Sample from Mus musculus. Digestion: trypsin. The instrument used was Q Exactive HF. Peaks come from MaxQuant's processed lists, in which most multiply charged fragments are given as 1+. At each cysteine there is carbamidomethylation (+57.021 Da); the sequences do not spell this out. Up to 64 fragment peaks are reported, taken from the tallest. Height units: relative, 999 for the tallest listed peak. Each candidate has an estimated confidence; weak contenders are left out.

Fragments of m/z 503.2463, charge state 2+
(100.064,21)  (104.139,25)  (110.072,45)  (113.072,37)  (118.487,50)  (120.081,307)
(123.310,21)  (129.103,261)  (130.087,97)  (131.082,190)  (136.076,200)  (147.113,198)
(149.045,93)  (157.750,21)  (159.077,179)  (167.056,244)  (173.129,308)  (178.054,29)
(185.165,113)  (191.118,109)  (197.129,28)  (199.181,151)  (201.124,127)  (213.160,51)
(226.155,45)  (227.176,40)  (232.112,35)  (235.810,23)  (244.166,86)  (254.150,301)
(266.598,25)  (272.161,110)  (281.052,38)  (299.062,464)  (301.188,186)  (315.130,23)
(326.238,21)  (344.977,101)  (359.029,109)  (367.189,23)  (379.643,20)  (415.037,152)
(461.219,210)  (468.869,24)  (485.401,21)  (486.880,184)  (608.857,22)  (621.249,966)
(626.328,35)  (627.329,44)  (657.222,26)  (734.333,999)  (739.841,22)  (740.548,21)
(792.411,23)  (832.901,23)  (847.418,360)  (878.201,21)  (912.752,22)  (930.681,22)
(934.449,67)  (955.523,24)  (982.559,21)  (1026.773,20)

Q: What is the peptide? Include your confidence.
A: {"ASLLCCGPK": 0.99}

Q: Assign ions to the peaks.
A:
- 129.10: y1-H2O
- 130.09: y1-NH3
- 131.08: a2
- 147.11: y1
- 159.08: b2
- 173.13: int SL-CO
- 199.18: int LL-CO
- 201.12: int SL
- 226.16: y2-H2O
- 227.18: int LL
- 244.17: y2
- 254.15: b3-H2O
- 272.16: b3
- 301.19: y3
- 461.22: y4
- 621.25: y5
- 734.33: y6
- 847.42: y7
- 934.45: y8

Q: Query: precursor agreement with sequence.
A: Using the theoretical m/z of 503.2464, one obtains an error of -0.3 ppm.

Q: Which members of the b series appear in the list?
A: b2 and b3.

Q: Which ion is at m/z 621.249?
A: m/z 621.249 = y5; the last 5 residues (CCGPK), charge 1+.